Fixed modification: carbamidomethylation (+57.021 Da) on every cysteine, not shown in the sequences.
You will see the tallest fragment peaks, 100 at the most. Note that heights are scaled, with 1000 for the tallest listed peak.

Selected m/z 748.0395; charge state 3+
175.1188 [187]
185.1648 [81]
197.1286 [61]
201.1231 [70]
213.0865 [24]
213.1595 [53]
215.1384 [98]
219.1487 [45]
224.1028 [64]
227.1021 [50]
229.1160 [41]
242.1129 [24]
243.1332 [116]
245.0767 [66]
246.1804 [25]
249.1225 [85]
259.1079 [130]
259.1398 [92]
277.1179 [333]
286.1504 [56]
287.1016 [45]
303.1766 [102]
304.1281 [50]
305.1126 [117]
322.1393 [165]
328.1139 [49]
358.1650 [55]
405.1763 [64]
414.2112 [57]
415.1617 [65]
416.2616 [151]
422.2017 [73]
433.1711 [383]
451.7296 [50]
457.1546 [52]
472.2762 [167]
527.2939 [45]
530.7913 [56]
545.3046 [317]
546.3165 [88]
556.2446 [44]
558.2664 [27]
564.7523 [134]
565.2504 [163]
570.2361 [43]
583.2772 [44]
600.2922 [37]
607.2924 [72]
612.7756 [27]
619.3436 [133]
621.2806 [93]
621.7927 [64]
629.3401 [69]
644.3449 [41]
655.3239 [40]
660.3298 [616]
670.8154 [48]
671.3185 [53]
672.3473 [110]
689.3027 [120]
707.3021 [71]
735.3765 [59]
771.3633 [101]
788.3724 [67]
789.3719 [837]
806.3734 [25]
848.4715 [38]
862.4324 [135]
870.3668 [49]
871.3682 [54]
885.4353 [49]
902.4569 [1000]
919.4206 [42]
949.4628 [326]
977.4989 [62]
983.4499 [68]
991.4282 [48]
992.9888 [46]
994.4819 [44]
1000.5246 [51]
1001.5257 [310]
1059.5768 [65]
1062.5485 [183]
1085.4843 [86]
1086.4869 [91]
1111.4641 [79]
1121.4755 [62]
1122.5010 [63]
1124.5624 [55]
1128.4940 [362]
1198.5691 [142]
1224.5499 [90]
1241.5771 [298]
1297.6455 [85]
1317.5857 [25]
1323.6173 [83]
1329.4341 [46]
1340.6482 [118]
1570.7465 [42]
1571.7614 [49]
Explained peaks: 175.1188 [y1], 303.1766 [y2], 416.2616 [y3], 545.3046 [y4], 660.3298 [y5], 789.3719 [y6], 902.4569 [y7], 451.7296 [y7^2], 1001.5257 [y8], 1570.7465 [y13], 259.1398 [b2], 422.2017 [b3], 672.3473 [b5], 1128.4940 [b9], 564.7523 [b9^2], 1241.5771 [b10], 1340.6482 [b11], 286.1504 [y2-NH3], 527.2939 [y4-H2O], 771.3633 [y6-H2O], 885.4353 [y7-NH3], 242.1129 [b2-NH3], 405.1763 [b3-NH3], 655.3239 [b5-NH3], 1111.4641 [b9-NH3], 1224.5499 [b10-NH3], 612.7756 [b10-NH3^2], 1323.6173 [b11-NH3], 185.1648 [int LV-CO], 213.0865 [int PD], 213.1595 [int LV], 215.1384 [int EL-CO], 243.1332 [int EL], 245.0767 [int DE], 328.1139 [int PDD], 414.2112 [int YIH], 457.1546 [int PDDE], 570.2361 [int PDDEL], 565.2504 [b9^2 iso1], 1571.7614 [y13 iso1]
Suggested sequence: [Carbamyl]-SKYIHPDDELVLEDELQR
ID confidence: 0.99
PTMs: carbamylation on the N-terminus; Formula: C97H152N26O35; Error: +2.4 ppm; From protein: DNA polymerase delta subunit 2 (POLD2, P49005); Protein's organism: Homo sapiens; Neutral mass: 2241.097 Da; Order not fixed by the main ion series: S1-K2, I4-H5, P6-E9

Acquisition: The sample was prepared from Homo sapiens. Protease: trypsin. Note that fragmentation was by HCD.